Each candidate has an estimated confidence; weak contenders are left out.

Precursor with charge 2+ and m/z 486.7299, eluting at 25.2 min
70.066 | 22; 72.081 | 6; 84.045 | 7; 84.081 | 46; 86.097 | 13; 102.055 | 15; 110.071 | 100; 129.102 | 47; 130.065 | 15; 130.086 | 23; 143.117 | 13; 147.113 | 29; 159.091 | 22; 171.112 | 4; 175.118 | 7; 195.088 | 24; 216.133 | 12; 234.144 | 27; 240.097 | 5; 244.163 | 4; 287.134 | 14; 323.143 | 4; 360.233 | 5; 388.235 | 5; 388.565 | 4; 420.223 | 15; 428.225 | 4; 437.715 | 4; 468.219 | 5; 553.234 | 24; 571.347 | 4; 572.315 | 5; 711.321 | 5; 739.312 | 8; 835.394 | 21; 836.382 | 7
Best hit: HGQTEWSK
Estimated confidence: secure, 99%
Modifications: none; Formula: C42H61N13O14; Calculated mass: 971.4461 Da; Precursor mass error: -0.9 ppm; Matched intensity: 77%; Backbone bonds with an ion: 6 of 7; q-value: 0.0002; From protein: Sedoheptulose 1,7-bisphosphatase (SHB17, P36136); Location: 13-20; Species: Saccharomyces cerevisiae; Order not fixed by the main ion series: T4-E5
Peaks accounted for:
70.066 | 22 = n/a; 72.081 | 6 = n/a; 84.045 | 7 = immonium E-H2O; 84.081 | 46 = immonium K-NH3; 86.097 | 13 = n/a; 102.055 | 15 = immonium E; 110.071 | 100 = immonium H; 129.102 | 47 = y1-H2O; 130.065 | 15 = n/a; 130.086 | 23 = y1-NH3; 143.117 | 13 = n/a; 147.113 | 29 = y1; 159.091 | 22 = immonium W; 171.112 | 4 = n/a; 175.118 | 7 = n/a; 195.088 | 24 = b2; 216.133 | 12 = y2-H2O; 234.144 | 27 = y2; 240.097 | 5 = n/a; 244.163 | 4 = n/a; 287.134 | 14 = int(GQT); 323.143 | 4 = b3; 360.233 | 5 = n/a; 388.235 | 5 = n/a; 388.565 | 4 = n/a; 420.223 | 15 = y3; 428.225 | 4 = n/a; 437.715 | 4 = n/a; 468.219 | 5 = n/a; 553.234 | 24 = b5; 571.347 | 4 = n/a; 572.315 | 5 = n/a; 711.321 | 5 = a6; 739.312 | 8 = b6; 835.394 | 21 = y7; 836.382 | 7 = n/a

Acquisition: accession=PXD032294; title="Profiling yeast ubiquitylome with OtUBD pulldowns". Species: Saccharomyces cerevisiae. Sample conditions: material: whole cell lysate, affinity pulldown eluate; medium: YPD; time: mid-exponential phase. The digesting enzyme was trypsin. For these measurements the instrument was Q Exactive.